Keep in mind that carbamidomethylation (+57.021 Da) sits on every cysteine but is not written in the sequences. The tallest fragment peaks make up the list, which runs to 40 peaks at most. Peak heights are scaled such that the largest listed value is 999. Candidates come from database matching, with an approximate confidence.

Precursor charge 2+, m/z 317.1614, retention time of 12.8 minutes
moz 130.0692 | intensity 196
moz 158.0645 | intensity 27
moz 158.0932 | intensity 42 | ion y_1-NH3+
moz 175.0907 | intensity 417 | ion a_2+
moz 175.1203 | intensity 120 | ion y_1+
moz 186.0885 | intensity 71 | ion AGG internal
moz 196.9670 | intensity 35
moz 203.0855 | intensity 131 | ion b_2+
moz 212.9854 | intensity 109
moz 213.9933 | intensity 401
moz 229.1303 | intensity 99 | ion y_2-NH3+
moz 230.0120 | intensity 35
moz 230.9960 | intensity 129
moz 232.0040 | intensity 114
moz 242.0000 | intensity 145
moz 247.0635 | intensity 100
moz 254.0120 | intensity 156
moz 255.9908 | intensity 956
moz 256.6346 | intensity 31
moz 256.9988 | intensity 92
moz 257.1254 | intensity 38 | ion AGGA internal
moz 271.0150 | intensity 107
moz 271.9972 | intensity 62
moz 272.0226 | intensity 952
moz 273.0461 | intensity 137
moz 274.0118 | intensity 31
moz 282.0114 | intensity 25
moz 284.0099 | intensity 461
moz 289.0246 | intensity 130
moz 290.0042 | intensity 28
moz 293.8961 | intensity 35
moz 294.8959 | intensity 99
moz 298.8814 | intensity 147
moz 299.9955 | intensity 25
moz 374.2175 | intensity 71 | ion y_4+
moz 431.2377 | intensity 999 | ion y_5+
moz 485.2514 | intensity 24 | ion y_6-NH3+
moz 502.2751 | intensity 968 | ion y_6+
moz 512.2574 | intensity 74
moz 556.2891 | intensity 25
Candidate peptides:
1. MAGGAAR | 0.95
Chemical formula: C24H44N10O8S; Calculated monoisotopic mass: 632.3064 Da; Precursor error: +2.9 ppm; Matched intensity: 38%; Bond coverage: 4 of 6; Organism: Homo sapiens

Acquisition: The sample was taken from Homo sapiens. The digest was prepared with trypsin. MS2 fragmentation method: HCD.